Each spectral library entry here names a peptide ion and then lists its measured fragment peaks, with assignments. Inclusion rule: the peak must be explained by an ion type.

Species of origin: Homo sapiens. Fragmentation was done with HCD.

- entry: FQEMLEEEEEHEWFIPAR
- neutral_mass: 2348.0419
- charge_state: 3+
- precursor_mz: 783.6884
#Product m/z, RelativeIntensity, Ion
120.081, 910, imm F
159.091, 106, imm W
175.119, 213, y1
215.139, 89, internal LE-CO
217.137, 119, internal ML-CO
233.096, 126, internal EM-CO
241.082, 93, internal EE-H2O
243.134, 162, internal LE
245.131, 117, internal ML
248.139, 63, a2
258.109, 143, internal QE
259.092, 128, internal EE
259.107, 208, b2-NH3
261.090, 139, internal EM
267.108, 86, internal EH
276.134, 612, b2
326.182, 177, y3-NH3
343.209, 999, y3
356.164, 79, internal EML-H2O
372.177, 65, internal LEE
374.174, 91, internal EML
388.150, 67, b3-NH3
405.177, 311, b3
456.294, 233, y4
528.274, 107, y8^2
603.362, 290, y5
657.319, 78, y10^2
721.835, 102, y11^2
777.360, 65, y12-H2O^2
786.366, 84, y12^2
786.867, 97, y12^2 M+1
789.441, 442, y6
841.881, 93, y13-H2O^2
842.378, 121, y13-H2O^2 M+1
850.882, 155, y13^2
907.425, 146, y14^2
918.484, 314, y7
972.952, 89, y15^2
1055.542, 306, y8
1184.584, 194, y9
1313.624, 147, y10
1442.672, 135, y11
1571.711, 119, y12
1572.711, 132, y12 M+1
END
Assignment confidence: 0.99

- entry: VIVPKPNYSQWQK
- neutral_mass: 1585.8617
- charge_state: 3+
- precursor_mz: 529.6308
#Product m/z, RelativeIntensity, Ion
129.103, 655, y1-H2O
130.087, 48, y1-NH3
136.076, 171, imm Y
147.114, 82, y1
159.093, 54, imm W
169.134, 81, internal VP-CO
185.166, 999, a2
197.130, 93, internal VP
212.104, 46, internal PN
213.161, 573, b2
226.156, 616, internal PK
258.146, 43, y2-NH3
325.225, 111, internal VPK
461.254, 66, y3
525.756, 158, y8^2
589.805, 152, y9^2
638.331, 383, y10^2
638.833, 386, y10^2 M+1
676.344, 84, y5
679.357, 38, y11-NH3^2
687.865, 366, y11^2
688.367, 436, y11^2 M+1
744.402, 81, y12^2
839.405, 67, y6
953.456, 50, y7
1033.484, 61, y8-NH3
1050.505, 925, y8
1178.601, 79, y9
1275.657, 59, y10
END
Assignment confidence: 0.99